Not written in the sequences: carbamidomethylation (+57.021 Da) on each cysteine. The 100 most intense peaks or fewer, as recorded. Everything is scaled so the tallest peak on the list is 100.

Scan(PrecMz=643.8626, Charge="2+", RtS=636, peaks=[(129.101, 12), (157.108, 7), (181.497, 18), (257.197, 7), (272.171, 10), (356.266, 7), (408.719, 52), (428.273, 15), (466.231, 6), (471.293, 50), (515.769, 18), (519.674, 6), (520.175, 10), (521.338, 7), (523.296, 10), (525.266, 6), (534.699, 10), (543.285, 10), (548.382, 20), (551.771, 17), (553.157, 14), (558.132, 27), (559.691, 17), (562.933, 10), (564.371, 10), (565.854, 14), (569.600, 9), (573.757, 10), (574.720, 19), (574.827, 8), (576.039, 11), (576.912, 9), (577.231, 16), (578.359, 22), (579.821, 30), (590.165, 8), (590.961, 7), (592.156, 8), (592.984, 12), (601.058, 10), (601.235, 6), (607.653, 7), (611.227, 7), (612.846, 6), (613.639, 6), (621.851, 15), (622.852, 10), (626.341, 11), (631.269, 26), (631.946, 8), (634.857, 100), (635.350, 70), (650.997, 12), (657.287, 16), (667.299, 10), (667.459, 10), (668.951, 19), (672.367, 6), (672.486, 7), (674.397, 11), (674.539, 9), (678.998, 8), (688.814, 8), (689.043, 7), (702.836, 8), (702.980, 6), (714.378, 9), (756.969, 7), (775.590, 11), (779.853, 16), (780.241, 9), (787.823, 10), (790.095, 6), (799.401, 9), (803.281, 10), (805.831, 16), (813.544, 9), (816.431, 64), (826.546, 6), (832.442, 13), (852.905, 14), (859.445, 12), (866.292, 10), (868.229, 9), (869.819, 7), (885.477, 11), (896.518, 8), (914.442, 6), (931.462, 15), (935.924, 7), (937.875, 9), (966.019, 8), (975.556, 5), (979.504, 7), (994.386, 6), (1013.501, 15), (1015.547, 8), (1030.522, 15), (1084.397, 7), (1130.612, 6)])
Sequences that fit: {"KKVDGTTERPR": 0.99}
Error: +0.3 ppm
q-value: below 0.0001
Source protein: Large ribosomal subunit protein uL18c (KIW84_010377, A0A9D5BBD9)
Protein positions: 60-70
Species: Pisum sativum
Observed mass: 1285.711 Da
Order taken from the database: G5-E8, P10-R11
Peaks accounted for: 157.108 y1-18, 257.197 b2, 272.171 y2, 356.266 b3, 408.719 y7^2, 428.273 y3, 466.231 y8^2, 471.293 b4, 515.769 y9^2, 579.821 y10^2, 634.857 p-18^2, 635.350 p-17^2, 799.401 y7-17, 816.431 y7, 859.445 b8, 914.442 y8-17, 931.462 y8, 1013.501 y9-17, 1015.547 b9, 1030.522 y9

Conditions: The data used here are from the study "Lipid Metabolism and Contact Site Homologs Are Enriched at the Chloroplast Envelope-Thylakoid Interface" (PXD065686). The sample derives from Lathyrus oleraceus. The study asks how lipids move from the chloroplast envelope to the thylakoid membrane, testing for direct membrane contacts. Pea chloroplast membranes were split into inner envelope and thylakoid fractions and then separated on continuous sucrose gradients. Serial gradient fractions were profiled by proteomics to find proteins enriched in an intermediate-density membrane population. Conditions of this sample: material: chloroplast membrane fraction; extract: sucrose gradient membrane fraction, in-gel tryptic digest. The digestion used trypsin. The instrument was Orbitrap Eclipse.